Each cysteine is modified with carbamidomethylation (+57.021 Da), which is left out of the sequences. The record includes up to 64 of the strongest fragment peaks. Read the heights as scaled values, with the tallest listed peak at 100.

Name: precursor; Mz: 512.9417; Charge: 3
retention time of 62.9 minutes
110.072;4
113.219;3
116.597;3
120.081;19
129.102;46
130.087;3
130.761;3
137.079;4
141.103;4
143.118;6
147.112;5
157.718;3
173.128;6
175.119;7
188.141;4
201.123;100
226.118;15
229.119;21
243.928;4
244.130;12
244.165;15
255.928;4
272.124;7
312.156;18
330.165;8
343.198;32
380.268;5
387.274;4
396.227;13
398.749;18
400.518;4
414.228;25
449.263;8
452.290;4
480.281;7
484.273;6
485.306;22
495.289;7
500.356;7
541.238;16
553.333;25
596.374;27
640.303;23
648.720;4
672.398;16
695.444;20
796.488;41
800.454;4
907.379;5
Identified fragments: 110.072 [immonium H]; 175.119 [y1]; 272.124 [b3-18]; 387.274 [y3]; 449.263 [y8(2+)]; 500.356 [y4]; 541.238 [b5]; 640.303 [b6]; 672.398 [y6]; 800.454 [y7]
Top candidate: STTHNVPQGDLVLR - 90%
Modified residues: none
Molecular formula: C65H109N21O22
Calculated monoisotopic mass: 1535.8056 Da
Matched intensity: 14%
Cleavages seen: 7 of 13
From protein: Acyl-CoA thioester hydrolase YciA (yciA, P0A8Z0)
Location: 2-15
Stretches of unproven order: S1-N5, G9-D10, V12-L13

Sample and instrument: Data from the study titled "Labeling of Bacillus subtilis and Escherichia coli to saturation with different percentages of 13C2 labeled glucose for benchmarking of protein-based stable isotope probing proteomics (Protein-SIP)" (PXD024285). The study covers Escherichia coli and Bacillus subtilis subsp. subtilis 6051-HGW. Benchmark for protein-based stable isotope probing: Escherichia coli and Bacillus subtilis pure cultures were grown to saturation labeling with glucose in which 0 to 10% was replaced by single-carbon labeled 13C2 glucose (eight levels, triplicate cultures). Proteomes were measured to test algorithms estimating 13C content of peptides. Recorded for this sample: strain: K12; material: cells; medium: M9 minimal medium with glucose; treatment: glucose-2-13C labeling; dose: 0% 13C2 glucose (natural abundance). The digestion used trypsin. The instrument was Q Exactive Plus, and the fragmentation method was HCD.